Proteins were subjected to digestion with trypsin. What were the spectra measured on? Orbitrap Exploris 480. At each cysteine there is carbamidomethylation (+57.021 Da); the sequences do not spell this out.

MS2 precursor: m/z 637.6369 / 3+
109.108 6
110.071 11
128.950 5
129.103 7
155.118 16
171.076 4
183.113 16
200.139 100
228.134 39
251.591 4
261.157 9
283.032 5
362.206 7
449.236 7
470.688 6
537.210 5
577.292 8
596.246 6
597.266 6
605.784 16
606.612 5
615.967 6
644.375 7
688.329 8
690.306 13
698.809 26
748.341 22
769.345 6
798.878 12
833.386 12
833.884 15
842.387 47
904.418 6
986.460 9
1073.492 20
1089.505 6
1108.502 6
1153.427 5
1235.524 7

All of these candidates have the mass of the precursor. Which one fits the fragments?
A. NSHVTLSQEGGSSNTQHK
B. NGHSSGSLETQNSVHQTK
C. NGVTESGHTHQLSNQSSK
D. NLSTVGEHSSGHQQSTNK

D fits best. Count of matched b and y ions: 0 for A, 0 for B, 1 for C and 12 for D.

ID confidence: 99%
Annotated peaks: 110.071 -> H immonium; 129.103 -> y1-H2O; 200.139 -> a2; 228.134 -> b2; 261.157 -> y2; 362.206 -> y3; 449.236 -> y4; 577.292 -> y5; 597.266 -> y11-NH3++; 605.784 -> y11++; 688.329 -> y6-NH3; 690.306 -> y13-NH3++; 698.809 -> y13++; 748.341 -> y14++; 798.878 -> y15++; 833.386 -> y16-H2O++; 833.884 -> y16-NH3++; 842.387 -> y16++; 986.460 -> y9; 1073.492 -> y10